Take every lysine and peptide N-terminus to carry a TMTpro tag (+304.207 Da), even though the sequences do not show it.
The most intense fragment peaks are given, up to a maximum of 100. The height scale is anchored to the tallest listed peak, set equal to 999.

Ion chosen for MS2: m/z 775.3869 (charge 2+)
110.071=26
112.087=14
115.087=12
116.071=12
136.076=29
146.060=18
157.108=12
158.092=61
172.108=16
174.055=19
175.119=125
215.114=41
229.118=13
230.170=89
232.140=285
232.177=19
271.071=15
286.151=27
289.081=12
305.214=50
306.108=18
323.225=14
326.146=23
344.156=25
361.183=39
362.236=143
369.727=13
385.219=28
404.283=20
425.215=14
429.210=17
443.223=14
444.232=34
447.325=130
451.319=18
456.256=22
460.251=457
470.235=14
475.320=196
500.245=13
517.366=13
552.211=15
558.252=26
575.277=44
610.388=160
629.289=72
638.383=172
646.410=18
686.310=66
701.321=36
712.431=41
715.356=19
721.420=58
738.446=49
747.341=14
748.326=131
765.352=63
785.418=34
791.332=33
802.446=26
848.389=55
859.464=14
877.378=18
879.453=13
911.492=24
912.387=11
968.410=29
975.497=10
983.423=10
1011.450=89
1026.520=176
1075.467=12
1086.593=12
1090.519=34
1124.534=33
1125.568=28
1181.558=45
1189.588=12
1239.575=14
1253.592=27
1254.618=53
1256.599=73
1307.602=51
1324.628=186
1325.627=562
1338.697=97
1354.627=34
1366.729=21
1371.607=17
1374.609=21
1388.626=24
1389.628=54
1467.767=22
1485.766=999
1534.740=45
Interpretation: GIYM[Oxidation]W[Trp->Kynurenin]DVEGR
Probability: 90%
Modifications: oxidation on M4 and oxidation to kynurenine on W5
Chemical formula: C62[13C]7H105N15[15N]2O21S
Calculated monoisotopic mass: 1548.7567 Da
Error: +1.6 ppm
Bonds covered: 9 of 9
Taxon: Mus musculus
Measured neutral mass: 1548.759 Da
Order not fixed by the main ion series: none
Marked peaks:
R-NH3 immonium: 112.087
Y immonium: 136.076
y1-H2O: 157.108
y1-NH3: 158.092
y1: 175.119
y2-NH3: 215.114
y2: 232.140
intact tag: 305.214
y3-NH3: 344.156
y3: 361.183
b1: 362.236
y4-NH3: 443.223
a2: 447.325
y4: 460.251
b2: 475.320
int(M[Oxidation]W[Trp->Kynurenin]DV): 552.211
y5-NH3: 558.252
y5: 575.277
a3: 610.388
b3: 638.383
b4-CH4SO: 721.420
y6-H2O: 747.341
y6-NH3: 748.326
y6: 765.352
b4: 785.418
y7-CH4SO: 848.389
b5-CH4SO: 911.492
y7: 912.387
b5: 975.497
y8-CH4SO: 1011.450
b6-CH4SO: 1026.520
b6: 1090.519
y9-CH4SO: 1124.534
b7: 1189.588

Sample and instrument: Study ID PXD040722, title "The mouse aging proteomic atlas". Organism: Mus musculus. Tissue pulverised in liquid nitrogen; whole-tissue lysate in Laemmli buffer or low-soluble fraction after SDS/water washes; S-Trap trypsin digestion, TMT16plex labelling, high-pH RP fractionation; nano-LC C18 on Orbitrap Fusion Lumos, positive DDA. The sample: strain: C57BL/6J; genotype: wild type; mixed in run: ages 6, 15, 24 and 30 months. enzyme=trypsin. The mass spectrometer was Orbitrap Fusion Lumos.